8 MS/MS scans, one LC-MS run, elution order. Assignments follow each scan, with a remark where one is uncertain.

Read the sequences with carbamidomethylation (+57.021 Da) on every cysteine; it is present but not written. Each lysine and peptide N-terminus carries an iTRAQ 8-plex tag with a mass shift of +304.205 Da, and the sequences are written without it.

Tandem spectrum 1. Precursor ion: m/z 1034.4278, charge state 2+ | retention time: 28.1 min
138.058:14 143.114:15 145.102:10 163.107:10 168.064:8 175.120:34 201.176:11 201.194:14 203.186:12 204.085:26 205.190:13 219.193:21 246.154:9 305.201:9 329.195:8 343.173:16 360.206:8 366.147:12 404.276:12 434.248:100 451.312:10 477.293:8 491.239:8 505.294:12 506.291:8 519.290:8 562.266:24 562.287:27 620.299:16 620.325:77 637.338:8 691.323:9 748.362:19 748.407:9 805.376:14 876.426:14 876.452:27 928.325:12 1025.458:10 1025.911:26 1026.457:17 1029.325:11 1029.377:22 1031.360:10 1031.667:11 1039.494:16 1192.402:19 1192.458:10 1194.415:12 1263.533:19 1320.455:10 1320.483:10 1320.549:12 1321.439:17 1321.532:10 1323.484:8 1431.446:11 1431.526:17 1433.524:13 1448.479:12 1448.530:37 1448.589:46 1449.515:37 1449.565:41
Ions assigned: none
First choice: no confident match

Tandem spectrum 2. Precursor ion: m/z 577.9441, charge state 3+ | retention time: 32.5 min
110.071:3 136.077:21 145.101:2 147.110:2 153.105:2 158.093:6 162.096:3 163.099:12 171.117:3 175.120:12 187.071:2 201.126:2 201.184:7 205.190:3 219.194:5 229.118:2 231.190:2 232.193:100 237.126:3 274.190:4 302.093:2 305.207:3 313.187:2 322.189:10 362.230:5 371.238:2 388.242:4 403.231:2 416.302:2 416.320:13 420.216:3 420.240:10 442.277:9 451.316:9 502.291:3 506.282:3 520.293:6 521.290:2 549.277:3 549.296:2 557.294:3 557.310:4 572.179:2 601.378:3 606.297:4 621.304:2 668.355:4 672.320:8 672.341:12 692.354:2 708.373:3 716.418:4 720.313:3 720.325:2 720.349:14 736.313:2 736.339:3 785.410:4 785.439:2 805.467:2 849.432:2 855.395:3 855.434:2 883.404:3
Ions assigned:
imm. Y: 136.077
b4: 720.349
y1: 175.120
b1: 420.240
y4-CH4SO: 442.277
y1-NH3: 158.093
b3: 606.297
b2: 549.277
y4: 506.282
b5: 883.404
y6: 736.339
a2: 521.290
y5: 621.304
y3-CH4SO: 371.238
a4: 692.354
First choice: DEGNYLDDALM(ox)R [99%]
Bond coverage: 9 of 11
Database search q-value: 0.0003
Order taken from the database: A9-M11

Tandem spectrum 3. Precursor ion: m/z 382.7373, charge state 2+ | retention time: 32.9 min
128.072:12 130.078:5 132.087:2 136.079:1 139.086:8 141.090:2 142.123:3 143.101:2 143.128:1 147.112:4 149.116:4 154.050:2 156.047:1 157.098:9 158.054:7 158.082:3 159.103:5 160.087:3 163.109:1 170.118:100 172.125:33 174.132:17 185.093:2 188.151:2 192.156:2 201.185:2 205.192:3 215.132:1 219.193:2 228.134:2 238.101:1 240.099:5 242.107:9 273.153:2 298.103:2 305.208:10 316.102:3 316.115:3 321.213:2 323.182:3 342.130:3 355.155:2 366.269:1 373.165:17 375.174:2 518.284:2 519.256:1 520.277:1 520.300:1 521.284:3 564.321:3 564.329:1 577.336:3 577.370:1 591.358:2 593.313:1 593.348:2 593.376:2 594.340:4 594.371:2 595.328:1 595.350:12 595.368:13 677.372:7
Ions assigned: none
First choice: none found

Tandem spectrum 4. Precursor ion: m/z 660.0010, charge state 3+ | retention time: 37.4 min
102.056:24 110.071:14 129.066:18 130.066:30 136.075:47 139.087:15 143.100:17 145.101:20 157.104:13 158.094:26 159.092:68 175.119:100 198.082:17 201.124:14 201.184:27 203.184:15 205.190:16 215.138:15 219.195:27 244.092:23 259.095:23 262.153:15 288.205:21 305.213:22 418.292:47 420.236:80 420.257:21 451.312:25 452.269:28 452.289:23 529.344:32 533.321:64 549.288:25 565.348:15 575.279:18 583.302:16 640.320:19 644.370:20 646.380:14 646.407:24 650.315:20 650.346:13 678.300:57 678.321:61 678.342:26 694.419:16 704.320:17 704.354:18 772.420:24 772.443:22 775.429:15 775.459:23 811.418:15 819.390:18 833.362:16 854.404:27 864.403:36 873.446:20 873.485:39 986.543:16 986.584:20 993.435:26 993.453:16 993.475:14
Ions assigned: none
First choice: unassigned

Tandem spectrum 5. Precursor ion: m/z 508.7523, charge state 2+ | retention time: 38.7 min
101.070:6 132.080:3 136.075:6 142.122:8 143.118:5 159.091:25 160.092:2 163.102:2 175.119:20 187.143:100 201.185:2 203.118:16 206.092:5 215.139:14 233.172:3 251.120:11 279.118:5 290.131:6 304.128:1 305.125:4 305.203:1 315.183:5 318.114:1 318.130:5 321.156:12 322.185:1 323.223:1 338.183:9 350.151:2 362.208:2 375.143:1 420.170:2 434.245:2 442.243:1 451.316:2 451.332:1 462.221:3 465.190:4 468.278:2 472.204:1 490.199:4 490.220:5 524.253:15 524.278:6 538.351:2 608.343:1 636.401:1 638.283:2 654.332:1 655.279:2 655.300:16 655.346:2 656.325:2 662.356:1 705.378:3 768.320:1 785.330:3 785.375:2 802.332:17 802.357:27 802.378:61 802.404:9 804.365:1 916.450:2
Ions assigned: none
First choice: unknown

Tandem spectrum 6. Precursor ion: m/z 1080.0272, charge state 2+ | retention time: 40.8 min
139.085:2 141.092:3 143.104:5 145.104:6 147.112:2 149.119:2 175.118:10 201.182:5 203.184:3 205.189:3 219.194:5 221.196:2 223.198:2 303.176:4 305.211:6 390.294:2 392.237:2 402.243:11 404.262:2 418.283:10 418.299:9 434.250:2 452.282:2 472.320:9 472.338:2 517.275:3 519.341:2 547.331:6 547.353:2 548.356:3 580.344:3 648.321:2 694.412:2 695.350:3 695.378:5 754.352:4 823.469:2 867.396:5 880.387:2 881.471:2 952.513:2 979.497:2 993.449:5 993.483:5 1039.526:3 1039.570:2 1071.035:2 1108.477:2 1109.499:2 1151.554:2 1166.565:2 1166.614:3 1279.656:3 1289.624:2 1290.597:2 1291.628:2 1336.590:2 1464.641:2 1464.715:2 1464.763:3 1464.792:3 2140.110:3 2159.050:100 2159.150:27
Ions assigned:
parent: 2159.050
y1: 175.118
b1: 418.299
intact tag: 305.211
b2: 547.331
y8: 993.483
y2: 303.176
b8: 1279.656
b3: 694.412
y9: 1108.477
parent-H2O 2+: 1071.035
y7: 880.387
a1: 390.294
a2: 519.341
y11: 1336.590
First choice: IEFEEVDITMSEEQR [90%]
Bond coverage: 9 of 14
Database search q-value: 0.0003
Order taken from the database: E5-V6, T9-E13

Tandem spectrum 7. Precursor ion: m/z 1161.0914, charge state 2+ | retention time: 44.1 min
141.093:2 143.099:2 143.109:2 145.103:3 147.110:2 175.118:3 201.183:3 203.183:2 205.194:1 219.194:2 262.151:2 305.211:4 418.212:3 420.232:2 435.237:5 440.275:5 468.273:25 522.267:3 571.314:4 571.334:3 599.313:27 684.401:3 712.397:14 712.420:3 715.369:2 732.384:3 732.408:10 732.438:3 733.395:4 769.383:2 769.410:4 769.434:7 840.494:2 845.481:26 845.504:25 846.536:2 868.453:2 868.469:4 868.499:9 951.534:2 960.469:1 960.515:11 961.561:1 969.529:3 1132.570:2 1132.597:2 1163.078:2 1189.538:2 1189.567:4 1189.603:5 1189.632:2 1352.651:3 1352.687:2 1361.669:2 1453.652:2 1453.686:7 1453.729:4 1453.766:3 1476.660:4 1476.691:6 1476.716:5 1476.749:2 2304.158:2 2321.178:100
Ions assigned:
parent: 2321.178
b2: 599.313
y7: 845.481
b1: 468.273
b3: 712.397
y8: 960.515
y6: 732.408
b5: 868.499
y13: 1453.686
b4: 769.434
b11: 1476.691
a1: 440.275
y3: 435.237
intact tag: 305.211
y11: 1189.567
a2: 571.314
y3-NH3: 418.212
b6: 969.529
y1: 175.118
a3: 684.401
y12: 1352.651
y4: 522.267
a5: 840.494
y10: 1132.570
b7: 1132.597
y6-NH3: 715.369
b6-H2O: 951.534
b8: 1189.632
b10: 1361.669
First choice: YMIGVTYGGDDIPLSPYR [99%]
Bond coverage: 14 of 17
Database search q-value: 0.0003
Order taken from the database: G9-D10, P13-L14, P16-Y17

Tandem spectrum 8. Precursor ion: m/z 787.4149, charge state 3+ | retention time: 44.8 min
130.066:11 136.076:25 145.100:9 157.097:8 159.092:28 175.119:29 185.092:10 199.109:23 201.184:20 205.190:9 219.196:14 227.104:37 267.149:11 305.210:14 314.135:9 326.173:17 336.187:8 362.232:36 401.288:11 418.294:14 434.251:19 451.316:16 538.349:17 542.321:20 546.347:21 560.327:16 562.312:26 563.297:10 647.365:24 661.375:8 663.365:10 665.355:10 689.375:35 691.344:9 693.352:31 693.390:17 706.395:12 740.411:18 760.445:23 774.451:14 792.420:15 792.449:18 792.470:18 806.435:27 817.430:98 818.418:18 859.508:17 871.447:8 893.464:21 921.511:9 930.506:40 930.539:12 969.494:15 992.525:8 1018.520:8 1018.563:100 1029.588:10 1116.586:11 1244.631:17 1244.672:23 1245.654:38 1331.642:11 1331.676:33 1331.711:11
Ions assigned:
y8: 1018.563
b5: 817.430
b6: 930.506
PE internal: 227.104
b1: 362.232
b4: 689.375
y11: 1331.676
y1: 175.119
imm. Y: 136.076
PT internal: 199.109
y10: 1244.672
b3-H2O: 542.321
y6: 792.470
y5: 693.390
PEV internal: 326.173
b3: 560.327
intact tag: 305.210
y6-H2O: 774.451
y3: 401.288
b7: 1029.588
SP internal: 185.092
SPE internal: 314.135
y7: 921.511
SP-CO internal: 157.097
First choice: GPTEQLVSPEPEVYEILR [90%]
Bond coverage: 13 of 17
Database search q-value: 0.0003
Order taken from the database: P2-T3, P9-E10, Y14-E15

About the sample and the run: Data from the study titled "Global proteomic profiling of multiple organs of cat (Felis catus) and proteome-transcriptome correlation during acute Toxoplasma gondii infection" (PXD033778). The sample derives from Felis catus. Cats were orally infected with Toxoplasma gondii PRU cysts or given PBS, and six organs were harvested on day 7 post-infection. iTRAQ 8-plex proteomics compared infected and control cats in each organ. Experimental condition: time: 7 days post-infection. Proteins were digested with trypsin. Instrument of acquisition: TripleTOF 5600.